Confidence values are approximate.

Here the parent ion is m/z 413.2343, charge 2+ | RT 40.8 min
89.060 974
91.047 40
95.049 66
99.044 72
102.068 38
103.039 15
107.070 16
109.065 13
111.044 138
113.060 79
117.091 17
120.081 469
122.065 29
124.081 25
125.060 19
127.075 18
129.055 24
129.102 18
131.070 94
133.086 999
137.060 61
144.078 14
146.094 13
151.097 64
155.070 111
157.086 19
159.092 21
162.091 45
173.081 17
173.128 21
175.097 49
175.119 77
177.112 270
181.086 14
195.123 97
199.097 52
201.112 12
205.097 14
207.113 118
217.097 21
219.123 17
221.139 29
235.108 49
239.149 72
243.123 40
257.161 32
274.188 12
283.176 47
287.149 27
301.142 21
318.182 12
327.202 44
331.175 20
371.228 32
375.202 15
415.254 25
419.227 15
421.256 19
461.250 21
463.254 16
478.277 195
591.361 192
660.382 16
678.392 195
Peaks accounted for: y1 (175.119) | y2 (274.188) | y3 (421.256) | y4 (478.277) | y5 (591.361) | y6 (678.392) | b2 (235.108) | y2-NH3 (257.161) | y4-NH3 (461.250) | y6-H2O (660.382) | b2-H2O (217.097) | a2 (207.113) | int(LGF) (318.182) | Imm-F (120.081)
Peptide matches:
- FSLGFVR	almost certain, 99%
PTMs: none | Molecular formula: C40H60N10O9 | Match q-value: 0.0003 | Order not shown by the fragments: none

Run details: Organism: Drosophila melanogaster. Protease used: trypsin. Precursors were fragmented using HCD; instrument: Orbitrap Eclipse.